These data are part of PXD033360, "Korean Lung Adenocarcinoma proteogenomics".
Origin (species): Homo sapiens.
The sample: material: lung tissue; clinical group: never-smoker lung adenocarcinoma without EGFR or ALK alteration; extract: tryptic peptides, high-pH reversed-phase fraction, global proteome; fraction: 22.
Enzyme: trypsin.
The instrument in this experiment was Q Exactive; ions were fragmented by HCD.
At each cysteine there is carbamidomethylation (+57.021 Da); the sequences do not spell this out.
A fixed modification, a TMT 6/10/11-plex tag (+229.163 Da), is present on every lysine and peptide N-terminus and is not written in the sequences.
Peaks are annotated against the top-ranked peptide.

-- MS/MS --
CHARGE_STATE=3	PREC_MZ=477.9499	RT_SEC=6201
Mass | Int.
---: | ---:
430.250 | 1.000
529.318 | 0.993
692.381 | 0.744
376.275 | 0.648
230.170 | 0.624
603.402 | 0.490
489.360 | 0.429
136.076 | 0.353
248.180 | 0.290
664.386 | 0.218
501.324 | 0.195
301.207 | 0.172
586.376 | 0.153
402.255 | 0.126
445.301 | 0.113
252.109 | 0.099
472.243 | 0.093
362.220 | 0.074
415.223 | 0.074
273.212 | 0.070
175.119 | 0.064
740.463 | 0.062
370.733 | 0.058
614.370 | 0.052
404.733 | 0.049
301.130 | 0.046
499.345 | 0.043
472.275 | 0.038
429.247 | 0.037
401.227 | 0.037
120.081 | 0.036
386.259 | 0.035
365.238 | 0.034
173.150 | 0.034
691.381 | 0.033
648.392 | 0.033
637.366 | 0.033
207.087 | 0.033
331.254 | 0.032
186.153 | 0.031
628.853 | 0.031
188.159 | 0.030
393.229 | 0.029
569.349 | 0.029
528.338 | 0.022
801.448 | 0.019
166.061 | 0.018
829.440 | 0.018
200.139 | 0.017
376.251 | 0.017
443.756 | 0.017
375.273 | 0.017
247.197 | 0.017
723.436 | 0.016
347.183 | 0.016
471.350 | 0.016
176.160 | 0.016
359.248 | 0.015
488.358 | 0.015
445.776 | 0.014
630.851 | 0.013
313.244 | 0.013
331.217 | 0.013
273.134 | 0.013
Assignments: Imm-Y = 136.076 | tag ion = 230.170 | internal HN = 252.109 | internal YH-CO = 273.134 | a1 = 273.212 | internal YH = 301.130 | b1 = 301.207 | y1-NH3 = 359.248 | y4-NH3 2+ = 362.220 | y4 2+ = 370.733 | y1 = 376.275 | a2 = 402.255 | b5 2+ = 415.223 | b2 = 430.250 | y5-NH3 2+ = 443.756 | y2-H2O = 471.350 | b6 2+ = 472.243 | p-NH3 3+ = 472.275 | y2 = 489.360 | a3 = 501.324 | b3 = 529.318 | y3-NH3 = 586.376 | y3 = 603.402 | a4 = 664.386 | b4 = 692.381 | y4-NH3 = 723.436 | y4 = 740.463 | a5 = 801.448 | b5 = 829.440
What it could be:
#1 AEVYHNLK - 0.99
PTMs: only the fixed ones | Elemental formula: C60[13C]8H108N14[15N]2O17 | Precursor error: -0.6 ppm | Explained intensity: 84% | Protein match: Alpha-enolase (ENO1, P06733) | Location: 186-193 | Taxon: Homo sapiens | Measured neutral mass: 1430.828 Da | Termini: one end was not made by the enzyme